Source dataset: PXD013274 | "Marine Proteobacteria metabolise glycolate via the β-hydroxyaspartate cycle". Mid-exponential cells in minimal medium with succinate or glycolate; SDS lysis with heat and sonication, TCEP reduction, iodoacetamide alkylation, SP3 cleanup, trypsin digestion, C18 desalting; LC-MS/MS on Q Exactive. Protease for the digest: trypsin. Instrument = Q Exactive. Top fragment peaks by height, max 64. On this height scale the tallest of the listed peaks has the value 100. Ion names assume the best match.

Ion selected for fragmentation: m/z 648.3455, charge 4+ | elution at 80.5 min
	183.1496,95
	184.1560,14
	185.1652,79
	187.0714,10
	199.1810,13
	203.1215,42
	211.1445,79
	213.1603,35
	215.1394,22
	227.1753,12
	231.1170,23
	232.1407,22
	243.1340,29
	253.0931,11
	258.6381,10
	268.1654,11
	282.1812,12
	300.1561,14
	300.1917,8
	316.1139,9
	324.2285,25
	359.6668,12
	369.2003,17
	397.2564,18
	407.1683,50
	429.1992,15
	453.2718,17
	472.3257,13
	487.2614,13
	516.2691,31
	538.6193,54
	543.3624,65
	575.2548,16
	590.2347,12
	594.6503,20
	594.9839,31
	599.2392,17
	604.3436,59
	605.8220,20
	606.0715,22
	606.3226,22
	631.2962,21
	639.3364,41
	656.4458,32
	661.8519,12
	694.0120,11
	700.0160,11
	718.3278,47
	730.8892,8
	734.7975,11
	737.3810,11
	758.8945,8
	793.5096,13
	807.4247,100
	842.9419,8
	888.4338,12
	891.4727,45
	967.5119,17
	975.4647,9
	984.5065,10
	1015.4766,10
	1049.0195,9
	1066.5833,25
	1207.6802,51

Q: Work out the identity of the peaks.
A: 472.3257 = y4 | 543.3624 = y5 +A | 656.4458 = y6 +L | 793.5096 = y7 +H | 397.2564 = y7++ | 1207.6802 = y11 | 604.3436 = y11++ | 661.8519 = y12++ +D | 487.2614 = y13+++ +H | 758.8945 = y14++ +G | 807.4247 = y15++ +P | 538.6193 = y15+++ | 842.9419 = y16++ +A | 891.4727 = y17++ +P | 594.6503 = y17+++ | 984.5065 = y19++ +GE | 1049.0195 = y20++ +E | 737.3810 = y21+++ +L | 605.8220 = y23++++ +PL | 268.1654 = b3 +VAP | 282.1812 = int(APL) | 300.1561 = int(LEG) | 316.1139 = int(EGE) | 324.2285 = int(PLL) | 407.1683 = int(PGHD) | 429.1992 = int(LEGE) | 453.2718 = int(PLLE) | 575.2548 = int(PAPGHD) | 639.3364 = int(PLLEGE) | 594.9839 = y17+++ isotope | 606.0715 = y23++++ isotope | 606.3226 = y23++++ 2nd isotope

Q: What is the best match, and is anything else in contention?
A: {"VAPLLEGEPAPGHDPSTEHLAALIR": "99%"}